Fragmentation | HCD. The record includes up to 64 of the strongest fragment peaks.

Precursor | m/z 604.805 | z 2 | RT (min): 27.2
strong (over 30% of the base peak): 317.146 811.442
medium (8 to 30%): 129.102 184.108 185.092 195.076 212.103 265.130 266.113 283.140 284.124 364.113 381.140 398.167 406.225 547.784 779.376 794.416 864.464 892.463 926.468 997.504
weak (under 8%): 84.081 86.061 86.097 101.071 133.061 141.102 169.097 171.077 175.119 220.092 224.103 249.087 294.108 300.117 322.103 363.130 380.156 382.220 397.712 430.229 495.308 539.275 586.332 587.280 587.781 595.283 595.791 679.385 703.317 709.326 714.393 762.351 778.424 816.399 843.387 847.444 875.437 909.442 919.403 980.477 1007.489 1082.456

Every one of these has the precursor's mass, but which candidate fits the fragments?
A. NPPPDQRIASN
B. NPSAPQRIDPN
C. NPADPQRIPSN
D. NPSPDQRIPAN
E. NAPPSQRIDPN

NPADPQRIPSN, choice C. Ion matches (b and y): 5 for A, 6 for B, 16 for C, 4 for D and 6 for E.

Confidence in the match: 0.99
Ion assignments:
imm L/I 86.097
imm Q 101.071
y1 133.061
int. PA-CO 141.102
int. PA 169.097
a2 184.108
int. PS 185.092
b2-NH3 195.076
b2 212.103
y2 220.092
b3-H2O 265.130
b3-NH3 266.113
b3 283.140
int. PAD 284.124
y3-NH3 300.117
y3 317.146
b4-H2O 380.156
b4-NH3 381.140
int. PQR 382.220
y7-NH3²⁺ 397.712
b4 398.167
y7²⁺ 406.225
y4 430.229
y10-NH3²⁺ 539.275
y10²⁺ 547.784
y5 586.332
int. PQRIPS 679.385
y6 714.393
b7-NH3 762.351
b7 779.376
y7-NH3 794.416
y7 811.442
a8 864.464
b8-NH3 875.437
b8 892.463
y8-NH3 909.442
y8 926.468
y9-NH3 980.477
y9 997.504